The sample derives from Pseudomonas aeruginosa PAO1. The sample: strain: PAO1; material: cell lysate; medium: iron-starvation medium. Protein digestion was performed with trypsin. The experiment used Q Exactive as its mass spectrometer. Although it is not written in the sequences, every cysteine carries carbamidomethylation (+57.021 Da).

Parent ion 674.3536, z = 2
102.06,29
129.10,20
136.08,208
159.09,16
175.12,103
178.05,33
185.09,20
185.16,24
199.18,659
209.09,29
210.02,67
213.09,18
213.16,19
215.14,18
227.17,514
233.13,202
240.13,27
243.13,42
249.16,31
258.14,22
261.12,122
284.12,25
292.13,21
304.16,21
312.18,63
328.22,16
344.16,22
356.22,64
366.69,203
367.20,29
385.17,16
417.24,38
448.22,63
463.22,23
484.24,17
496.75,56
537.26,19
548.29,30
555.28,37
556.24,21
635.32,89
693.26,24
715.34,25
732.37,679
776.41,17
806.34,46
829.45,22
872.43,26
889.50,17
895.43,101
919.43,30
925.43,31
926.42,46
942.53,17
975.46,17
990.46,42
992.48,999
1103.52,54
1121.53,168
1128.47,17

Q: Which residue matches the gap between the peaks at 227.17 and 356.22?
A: The interval measures 129.05 and matches glutamate (E), residue mass 129.04.

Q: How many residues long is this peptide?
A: It contains 11 residues.

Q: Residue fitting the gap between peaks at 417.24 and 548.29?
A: Delta = 131.05; match: methionine (M) (residue mass 131.04).

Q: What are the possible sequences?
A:
  LLEPYPSMLER (confidence 0.99)

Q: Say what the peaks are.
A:
ion	m/z
immonium E	102.06
immonium Y	136.08
y1+	175.12
internal-PS	185.09
a2+	199.18
internal-LE-CO	215.14
b2+	227.17
internal-PY-CO	233.13
internal-LE	243.13
internal-PY	261.12
y2+	304.16
a3+	328.22
b3+	356.22
y6++	366.69
y3+	417.24
y7++	448.22
y8++	496.75
y4+	548.29
y5+	635.32
y6-NH3+	715.34
y6+	732.37
y7+	895.43
y8-NH3+	975.46
y8+	992.48
y9-H2O+	1103.52
y9+	1121.53

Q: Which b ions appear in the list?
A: b2 and b3.

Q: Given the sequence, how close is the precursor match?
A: The m/z calculates to 674.3525, so the error is +1.6 ppm.

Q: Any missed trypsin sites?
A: No, none.